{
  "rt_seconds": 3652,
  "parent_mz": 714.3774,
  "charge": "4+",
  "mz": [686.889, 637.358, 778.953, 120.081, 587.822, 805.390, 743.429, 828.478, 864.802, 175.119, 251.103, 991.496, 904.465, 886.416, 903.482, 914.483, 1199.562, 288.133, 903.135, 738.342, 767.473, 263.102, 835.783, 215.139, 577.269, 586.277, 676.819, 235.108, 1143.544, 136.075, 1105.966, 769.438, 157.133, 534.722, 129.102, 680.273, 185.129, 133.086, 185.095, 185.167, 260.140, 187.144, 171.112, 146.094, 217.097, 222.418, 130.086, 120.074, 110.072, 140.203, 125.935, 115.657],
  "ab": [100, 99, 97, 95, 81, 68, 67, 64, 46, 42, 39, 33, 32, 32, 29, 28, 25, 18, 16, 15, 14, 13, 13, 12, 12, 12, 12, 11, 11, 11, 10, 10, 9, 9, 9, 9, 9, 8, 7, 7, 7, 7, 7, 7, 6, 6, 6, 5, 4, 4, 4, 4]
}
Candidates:
* FDSSYDRNTLVAIVVGVGRLITGMDR, probability 90%
Modifications: none
Elemental formula: C124H204N36O39S
Calculated mass: 2853.4807 Da
Error: -0.1 ppm
Share of listed intensity explained: 66%
Organism: Homo sapiens
Identified fragments: 175.119 [y1], 587.822 [y11++], 637.358 [y12++], 686.889 [y13++], 743.429 [y14++], 778.953 [y15++], 828.478 [y16++], 835.783 [y23+++], 864.802 [y24+++], 903.135 [y25+++], 263.102 [b2], 534.722 [b9-H2O++], 676.819 [b12-NH3++], 235.108 [a2], 157.133 [AI-CO internal], 171.112 [VA internal], 185.129 [AI internal], 187.144 [TL-CO internal], 215.139 [TL internal], 251.103 [SY internal], 120.081 [immonium F], 136.075 [immonium Y]

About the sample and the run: Sample: Homo sapiens. Digested with trypsin. Precursors were fragmented using HCD.